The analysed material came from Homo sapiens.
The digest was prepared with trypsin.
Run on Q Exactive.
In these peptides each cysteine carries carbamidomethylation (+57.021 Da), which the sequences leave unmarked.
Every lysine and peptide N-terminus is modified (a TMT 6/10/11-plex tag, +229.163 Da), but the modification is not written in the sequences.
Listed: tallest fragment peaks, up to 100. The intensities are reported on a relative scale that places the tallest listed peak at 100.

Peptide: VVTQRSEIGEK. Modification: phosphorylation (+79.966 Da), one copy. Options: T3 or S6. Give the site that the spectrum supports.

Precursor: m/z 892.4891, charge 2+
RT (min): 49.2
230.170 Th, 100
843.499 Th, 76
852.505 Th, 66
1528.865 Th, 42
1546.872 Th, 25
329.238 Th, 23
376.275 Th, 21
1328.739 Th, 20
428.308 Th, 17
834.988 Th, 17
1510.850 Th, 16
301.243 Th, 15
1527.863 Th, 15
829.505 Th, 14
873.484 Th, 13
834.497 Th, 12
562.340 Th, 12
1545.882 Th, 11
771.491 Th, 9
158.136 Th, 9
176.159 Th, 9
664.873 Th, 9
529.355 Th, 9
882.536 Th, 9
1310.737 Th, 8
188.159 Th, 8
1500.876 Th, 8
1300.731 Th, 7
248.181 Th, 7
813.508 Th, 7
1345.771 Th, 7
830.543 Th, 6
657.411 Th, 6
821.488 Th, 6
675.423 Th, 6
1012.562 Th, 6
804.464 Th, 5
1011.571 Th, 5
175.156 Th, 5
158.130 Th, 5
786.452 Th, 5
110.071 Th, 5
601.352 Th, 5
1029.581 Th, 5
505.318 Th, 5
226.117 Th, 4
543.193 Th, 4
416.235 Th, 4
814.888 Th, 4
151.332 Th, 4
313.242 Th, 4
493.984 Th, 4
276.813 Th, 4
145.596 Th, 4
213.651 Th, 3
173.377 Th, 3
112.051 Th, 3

Answer: S6 (VVTQRS[Phospho]EIGEK). b3 at 529.355 and b5 at 813.508: consistent with S6, not with T3.

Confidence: secure, 99%
Fragment matches: y1 (376.275) | y2 (505.318) | y3 (562.340) | y4 (675.423) | y5 (804.464) | b1 (329.238) | b2 (428.308) | b3 (529.355) | b4 (657.411) | b5 (813.508) | y5-18 (786.452) | y6-98 (873.484) | y7-98 (1029.581) | b6-98 (882.536) | b7-98 (1011.571) | b10-98 (1310.737) | a1 (301.243) | parent-98(2+) (843.499) | intact tag (230.170)